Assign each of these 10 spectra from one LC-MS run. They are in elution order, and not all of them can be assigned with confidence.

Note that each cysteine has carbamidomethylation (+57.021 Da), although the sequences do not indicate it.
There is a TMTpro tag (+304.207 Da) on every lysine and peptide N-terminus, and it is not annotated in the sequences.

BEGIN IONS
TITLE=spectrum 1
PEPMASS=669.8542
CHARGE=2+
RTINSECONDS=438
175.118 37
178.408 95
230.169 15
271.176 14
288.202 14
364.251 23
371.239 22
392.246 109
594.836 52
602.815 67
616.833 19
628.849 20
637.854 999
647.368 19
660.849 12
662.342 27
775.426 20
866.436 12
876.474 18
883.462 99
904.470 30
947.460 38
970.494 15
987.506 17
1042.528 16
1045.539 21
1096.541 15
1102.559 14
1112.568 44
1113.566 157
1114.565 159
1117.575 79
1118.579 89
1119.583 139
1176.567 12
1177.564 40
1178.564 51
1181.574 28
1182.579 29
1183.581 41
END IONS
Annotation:
y_1+	175.12
y_2+	288.20
y_8+	947.46
b_1+	392.25
b_4+	647.37
b_5+	775.43
b_6+	904.47
y_2-NH3+	271.18
y_3-CH4SO+	371.24
y_8-CH4SO+	883.46
b_7-CH4SO+	987.51
a_1+	364.25
a_6+	876.47
p-CH4SO++	637.85
p-H2O++	660.85
ID: SPGTQEM[+15.9949]LR
ID confidence: 90%
Runners-up: nothing close
Modifications: oxidation on M7
Explained intensity: 54%
Organism: Homo sapiens
Order not shown by the fragments: P2-T4

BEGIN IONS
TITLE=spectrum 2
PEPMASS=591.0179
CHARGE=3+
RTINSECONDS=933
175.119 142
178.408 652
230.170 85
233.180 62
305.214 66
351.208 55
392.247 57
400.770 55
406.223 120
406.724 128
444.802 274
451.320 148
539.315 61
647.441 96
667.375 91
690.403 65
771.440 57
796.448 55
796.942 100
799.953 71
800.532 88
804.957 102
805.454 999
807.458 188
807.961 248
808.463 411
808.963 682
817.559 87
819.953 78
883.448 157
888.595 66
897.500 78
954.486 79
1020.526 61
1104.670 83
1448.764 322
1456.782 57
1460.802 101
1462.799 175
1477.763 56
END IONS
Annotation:
y_1+	175.12
y_4+	817.56
y_5+	888.60
y_5++	444.80
y_7+	1104.67
y_9++	690.40
b_1+	392.25
b_2+	539.32
b_3+	667.38
b_5+	883.45
b_6+	954.49
y_4-NH3+	800.53
y_4-NH3++	400.77
whole tag	305.21
ID: SFQSEAPLKR
ID confidence: 99%
Runners-up: nothing close
Modifications: only the fixed ones
Explained intensity: 21%
Organism: Homo sapiens
Order not shown by the fragments: S4-E5, P7-K9

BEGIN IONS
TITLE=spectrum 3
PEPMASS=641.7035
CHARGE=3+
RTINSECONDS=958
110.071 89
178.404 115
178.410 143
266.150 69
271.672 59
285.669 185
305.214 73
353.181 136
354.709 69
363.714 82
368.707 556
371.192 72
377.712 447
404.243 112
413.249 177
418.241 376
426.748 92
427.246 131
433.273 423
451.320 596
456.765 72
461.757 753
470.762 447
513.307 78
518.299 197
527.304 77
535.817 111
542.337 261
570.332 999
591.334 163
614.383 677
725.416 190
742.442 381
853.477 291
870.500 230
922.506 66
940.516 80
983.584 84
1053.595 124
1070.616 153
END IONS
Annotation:
y_1+	451.32
y_2+	614.38
y_3+	742.44
y_4+	870.50
y_5+	983.58
y_6+	1070.62
y_6++	535.82
b_1+	433.27
b_2+	570.33
b_2++	285.67
b_4++	377.71
b_5++	427.25
b_6+	940.52
b_6++	470.76
b_7+	1053.60
b_7++	527.30
b_8++	591.33
y_3-NH3+	725.42
b_4-H2O++	368.71
b_5-H2O++	418.24
b_6-H2O+	922.51
b_6-H2O++	461.76
b_7-H2O++	518.30
a_2+	542.34
internal PSVS	371.19
imm. H	110.07
whole tag	305.21
ID: QHPSVSLQQYK
ID confidence: 99%
Runners-up: nothing close
Modifications: only the fixed ones
Explained intensity: 84%
Organism: Homo sapiens
Order not shown by the fragments: P3-S4

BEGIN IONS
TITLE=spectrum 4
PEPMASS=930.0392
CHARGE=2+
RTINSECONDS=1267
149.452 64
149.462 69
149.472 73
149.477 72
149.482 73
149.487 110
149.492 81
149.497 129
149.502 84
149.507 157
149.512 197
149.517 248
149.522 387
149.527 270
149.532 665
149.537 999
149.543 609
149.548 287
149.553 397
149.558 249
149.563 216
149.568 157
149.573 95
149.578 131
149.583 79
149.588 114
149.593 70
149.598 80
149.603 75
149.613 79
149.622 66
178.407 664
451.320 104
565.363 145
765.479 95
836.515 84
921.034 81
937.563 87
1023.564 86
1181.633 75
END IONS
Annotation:
y_1+	451.32
y_2+	565.36
y_4+	765.48
y_5+	836.52
y_6+	937.56
b_7+	1023.56
b_9+	1181.63
p-H2O++	921.03
ID: TSQTSLTASINK
ID confidence: 90%
Runners-up: nothing close
Modifications: only the fixed ones
Explained intensity: 10%
Organism: Homo sapiens
Order not shown by the fragments: T1-L6

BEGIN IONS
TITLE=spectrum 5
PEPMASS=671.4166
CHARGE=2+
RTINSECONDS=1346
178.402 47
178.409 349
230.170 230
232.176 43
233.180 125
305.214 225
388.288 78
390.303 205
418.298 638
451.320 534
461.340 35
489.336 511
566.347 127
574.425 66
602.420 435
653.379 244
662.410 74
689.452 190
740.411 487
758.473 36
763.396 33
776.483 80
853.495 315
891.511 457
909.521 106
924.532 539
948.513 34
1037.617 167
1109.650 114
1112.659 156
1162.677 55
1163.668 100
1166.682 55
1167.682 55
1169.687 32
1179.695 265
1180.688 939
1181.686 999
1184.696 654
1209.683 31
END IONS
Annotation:
y_1+	451.32
y_2+	566.35
y_3+	653.38
y_4+	740.41
y_5+	853.50
y_6+	924.53
b_1+	418.30
b_2+	489.34
b_3+	602.42
b_4+	689.45
b_5+	776.48
b_6+	891.51
b_5-H2O+	758.47
a_1+	390.30
a_2+	461.34
a_3+	574.43
p-H2O++	662.41
whole tag	305.21
ID: LALSSDK
ID confidence: 99%
Runners-up: nothing close
Modifications: only the fixed ones
Explained intensity: 53%
Organism: Homo sapiens
Order not shown by the fragments: none

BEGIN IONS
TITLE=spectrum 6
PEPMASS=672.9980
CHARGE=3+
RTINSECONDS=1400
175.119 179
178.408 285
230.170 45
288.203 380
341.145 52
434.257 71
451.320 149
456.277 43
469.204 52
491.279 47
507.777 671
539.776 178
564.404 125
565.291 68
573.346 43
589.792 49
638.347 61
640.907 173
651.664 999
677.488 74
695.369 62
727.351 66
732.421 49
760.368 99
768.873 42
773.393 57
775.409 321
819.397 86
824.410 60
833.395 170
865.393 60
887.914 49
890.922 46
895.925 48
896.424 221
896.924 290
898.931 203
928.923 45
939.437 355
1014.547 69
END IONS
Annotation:
y_1+	175.12
y_2+	288.20
y_6+	775.41
y_8++	539.78
b_1+	434.26
b_2+	491.28
b_3+	638.35
b_4+	695.37
b_5+	824.41
b_6+	939.44
b_12++	865.39
y_8-CH4SO+	1014.55
y_8-CH4SO++	507.78
p-CH4SO+++	651.66
ID: EGFGEDM[+15.9949]RPFNELR
ID confidence: 99%
Runners-up: nothing close
Modifications: oxidation on M7
Explained intensity: 57%
Organism: Homo sapiens
Order not shown by the fragments: M7-R8, P9-E12

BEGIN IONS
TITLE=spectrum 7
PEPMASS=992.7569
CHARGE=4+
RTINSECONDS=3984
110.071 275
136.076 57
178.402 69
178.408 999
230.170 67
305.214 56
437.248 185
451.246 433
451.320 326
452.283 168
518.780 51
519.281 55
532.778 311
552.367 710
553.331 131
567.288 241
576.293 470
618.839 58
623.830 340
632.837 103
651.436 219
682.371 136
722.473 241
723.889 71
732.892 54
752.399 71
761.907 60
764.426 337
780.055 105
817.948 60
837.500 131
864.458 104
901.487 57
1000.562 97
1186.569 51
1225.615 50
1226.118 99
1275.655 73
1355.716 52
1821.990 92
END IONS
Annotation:
y_1+	451.32
y_2+	552.37
y_3+	651.44
y_4+	722.47
y_5+	837.50
y_6+	1000.56
b_2+	553.33
b_4+	764.43
b_5+	901.49
b_5++	451.25
b_6++	532.78
b_7++	576.29
b_8++	632.84
b_9++	682.37
b_10++	732.89
b_12++	817.95
b_19++	1225.62
y_10-CH4SO+	1355.72
b_7-H2O++	567.29
b_8-H2O++	623.83
b_10-H2O++	723.89
b_11-H2O++	752.40
imm. H	110.07
imm. Y	136.08
whole tag	305.21
b_19++ isotope	1226.12
ID: TFPNHYSIVTGLYEESHGIVANSM[+15.9949]YDAVTK
ID confidence: 98%
Runners-up: nothing close
Modifications: oxidation on M24
Explained intensity: 71%
Organism: Homo sapiens
Order not shown by the fragments: T1-F2, P3-N4, G11-L12, Y13-I19, V20-M24

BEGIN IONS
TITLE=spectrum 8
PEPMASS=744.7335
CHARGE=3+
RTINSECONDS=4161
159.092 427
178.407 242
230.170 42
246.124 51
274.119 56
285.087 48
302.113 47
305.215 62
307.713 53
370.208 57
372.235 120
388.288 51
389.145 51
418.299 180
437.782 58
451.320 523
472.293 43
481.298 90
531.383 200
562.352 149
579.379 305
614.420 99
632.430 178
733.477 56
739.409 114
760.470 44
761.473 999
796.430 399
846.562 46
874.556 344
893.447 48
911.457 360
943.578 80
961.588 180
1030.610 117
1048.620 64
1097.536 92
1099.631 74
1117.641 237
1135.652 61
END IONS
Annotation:
y_1+	451.32
y_2+	579.38
y_3+	739.41
y_3++	370.21
y_4+	796.43
y_5+	911.46
y_6+	1097.54
b_1+	418.30
b_2+	531.38
b_3+	632.43
b_4+	761.47
b_5+	874.56
b_6+	961.59
b_7+	1048.62
b_8+	1135.65
y_2-NH3+	562.35
y_5-H2O+	893.45
b_3-H2O+	614.42
b_6-H2O+	943.58
b_7-H2O+	1030.61
b_8-H2O+	1117.64
a_4+	733.48
a_5+	846.56
internal SW-CO	246.12
internal SW	274.12
internal WD	302.11
internal SWD	389.15
imm. W	159.09
whole tag	305.22
ID: LLTEISSSWDGCQK
ID confidence: 99%
Runners-up: nothing close
Modifications: only the fixed ones
Explained intensity: 87%
Organism: Homo sapiens
Order not shown by the fragments: none

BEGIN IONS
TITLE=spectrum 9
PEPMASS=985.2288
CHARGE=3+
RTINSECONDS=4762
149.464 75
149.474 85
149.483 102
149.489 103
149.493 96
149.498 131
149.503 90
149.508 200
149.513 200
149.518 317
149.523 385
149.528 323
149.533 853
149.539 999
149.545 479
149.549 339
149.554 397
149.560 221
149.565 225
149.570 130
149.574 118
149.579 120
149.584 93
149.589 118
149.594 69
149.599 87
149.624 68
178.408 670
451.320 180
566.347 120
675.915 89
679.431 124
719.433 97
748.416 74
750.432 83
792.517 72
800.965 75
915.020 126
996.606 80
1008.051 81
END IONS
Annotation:
y_1+	451.32
y_2+	566.35
y_3+	679.43
y_4+	792.52
y_6+	996.61
b_8++	675.92
b_9++	719.43
b_10++	800.97
b_12++	915.02
b_14++	1008.05
ID: KLGGSLADSYLDEGFLLDK
ID confidence: 90%
Runners-up: nothing close
Modifications: only the fixed ones
Explained intensity: 13%
Organism: Homo sapiens
Order not shown by the fragments: K1-D8, L11-D12

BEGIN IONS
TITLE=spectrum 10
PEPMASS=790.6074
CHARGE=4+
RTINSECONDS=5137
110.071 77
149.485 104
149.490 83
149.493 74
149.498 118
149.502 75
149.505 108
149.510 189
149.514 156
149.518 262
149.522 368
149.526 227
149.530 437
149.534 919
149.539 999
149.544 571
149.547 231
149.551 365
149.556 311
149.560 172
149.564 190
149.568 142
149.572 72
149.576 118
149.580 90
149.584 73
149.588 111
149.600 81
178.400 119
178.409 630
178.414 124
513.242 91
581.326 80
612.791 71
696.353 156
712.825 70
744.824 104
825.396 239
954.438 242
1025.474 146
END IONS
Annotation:
b_2+	581.33
b_3+	696.35
b_4+	825.40
b_5+	954.44
b_6+	1025.47
imm. H	110.07
ID: FEDEEAQAVYWHSSAHIM[+15.9949]GEAM[+15.9949]ER
ID confidence: 60%
Runners-up: nothing close

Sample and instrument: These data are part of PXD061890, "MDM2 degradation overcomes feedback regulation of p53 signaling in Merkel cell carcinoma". The analysed material came from Homo sapiens. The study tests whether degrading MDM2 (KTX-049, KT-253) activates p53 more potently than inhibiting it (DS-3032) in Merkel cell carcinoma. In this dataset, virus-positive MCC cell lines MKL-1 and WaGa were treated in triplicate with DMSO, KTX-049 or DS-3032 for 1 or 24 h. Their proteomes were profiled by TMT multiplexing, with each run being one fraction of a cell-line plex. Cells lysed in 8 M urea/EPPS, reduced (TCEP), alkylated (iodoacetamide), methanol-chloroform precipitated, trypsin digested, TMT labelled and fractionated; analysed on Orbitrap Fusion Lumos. The digesting enzyme was trypsin. The measurements used Orbitrap Fusion Lumos as the mass spectrometer and HCD for fragmentation.